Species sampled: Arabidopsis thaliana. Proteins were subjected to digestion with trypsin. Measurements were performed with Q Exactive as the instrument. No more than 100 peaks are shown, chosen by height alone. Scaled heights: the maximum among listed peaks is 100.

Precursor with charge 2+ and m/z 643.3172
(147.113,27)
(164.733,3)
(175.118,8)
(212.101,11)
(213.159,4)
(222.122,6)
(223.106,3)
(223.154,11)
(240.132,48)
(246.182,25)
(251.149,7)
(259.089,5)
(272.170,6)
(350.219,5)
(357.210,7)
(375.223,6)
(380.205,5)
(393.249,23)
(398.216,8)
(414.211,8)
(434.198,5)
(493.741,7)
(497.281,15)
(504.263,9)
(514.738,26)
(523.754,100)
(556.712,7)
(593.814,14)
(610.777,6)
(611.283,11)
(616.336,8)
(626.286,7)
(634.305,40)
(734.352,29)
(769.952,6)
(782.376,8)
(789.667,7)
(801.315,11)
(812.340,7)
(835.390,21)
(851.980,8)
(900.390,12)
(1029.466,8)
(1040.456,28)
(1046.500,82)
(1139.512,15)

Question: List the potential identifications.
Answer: (pyro)-QKPNTTEEEVK
ID confidence: 99%

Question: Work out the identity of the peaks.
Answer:
* 147.113 = y1
* 212.101 = int. PN
* 222.122 = b2-18
* 223.106 = b2-17
* 240.132 = b2
* 246.182 = y2
* 357.210 = y3-18
* 375.223 = y3
* 434.198 = b4-17
* 504.263 = y4
* 514.738 = y9-18(2+)
* 523.754 = y9(2+)
* 634.305 = precursor-18(2+)
* 734.352 = y6
* 782.376 = b7
* 835.390 = y7
* 1029.466 = y9-17
* 1040.456 = b9
* 1046.500 = y9
* 1139.512 = b10

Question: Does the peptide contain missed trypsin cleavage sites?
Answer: No missed sites.

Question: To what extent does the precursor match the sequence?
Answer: Compared with the calculated m/z (643.3172), the error amounts to +0.1 ppm.